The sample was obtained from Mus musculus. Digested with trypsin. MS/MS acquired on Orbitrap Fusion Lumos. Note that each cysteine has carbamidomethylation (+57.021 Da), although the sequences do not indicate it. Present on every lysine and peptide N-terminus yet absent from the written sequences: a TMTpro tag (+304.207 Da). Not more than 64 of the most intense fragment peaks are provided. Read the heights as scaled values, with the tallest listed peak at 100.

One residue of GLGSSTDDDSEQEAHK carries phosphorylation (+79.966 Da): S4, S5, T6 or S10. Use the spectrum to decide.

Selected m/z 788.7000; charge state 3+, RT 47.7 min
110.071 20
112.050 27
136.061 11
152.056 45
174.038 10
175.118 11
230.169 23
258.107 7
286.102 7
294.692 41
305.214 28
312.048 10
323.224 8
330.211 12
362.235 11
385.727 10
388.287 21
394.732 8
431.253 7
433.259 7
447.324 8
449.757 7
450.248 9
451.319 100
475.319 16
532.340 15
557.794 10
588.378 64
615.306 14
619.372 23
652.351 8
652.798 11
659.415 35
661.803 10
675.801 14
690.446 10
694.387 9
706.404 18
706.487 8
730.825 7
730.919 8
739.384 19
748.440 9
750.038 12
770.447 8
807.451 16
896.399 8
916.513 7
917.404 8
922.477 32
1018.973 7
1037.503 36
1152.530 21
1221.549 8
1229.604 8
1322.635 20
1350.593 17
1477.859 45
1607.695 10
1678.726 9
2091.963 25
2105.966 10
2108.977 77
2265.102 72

The ion evidence from b_7 at 922.477, b_8 at 1037.503 and b_9 at 1152.530 matches a modified S10 and not a modification on T6. The evidence from b_7 at 922.477, b_8 at 1037.503 and b_9 at 1152.530 fits S10 and not S5. S10, not S4, is consistent with b_4 at 619.372, b_7 at 922.477 and b_8 at 1037.503. With the modification at S10, the peptide reads GLGSSTDDDS(ph)EQEAHK.

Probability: 0.99
Explained peaks: 110.071 is immonium H | 258.107 is int EQ | 294.692 is y_2^2 | 305.214 is tag ion | 330.211 is y_3^2 | 362.235 is b_1 | 385.727 is y_4-H2O^2 | 394.732 is y_4^2 | 447.324 is a_2 | 449.757 is y_5-H2O^2 | 450.248 is y_5-NH3^2 | 451.319 is y_1 | 475.319 is b_2 | 532.340 is b_3 | 557.794 is y_7-H3PO4^2 | 588.378 is y_2 | 615.306 is y_8-H3PO4^2 | 619.372 is b_4 | 659.415 is y_3 | 706.404 is b_5 | 770.447 is y_4-H2O | 807.451 is b_6 | 896.399 is y_14-H3PO4^2 | 916.513 is y_5 | 922.477 is b_7 | 1037.503 is b_8 | 1152.530 is b_9 | 1221.549 is b_10-H3PO4 | 1229.604 is y_8-H3PO4 | 1350.593 is b_11-H3PO4 | 1607.695 is b_13-H3PO4 | 1678.726 is b_14-H3PO4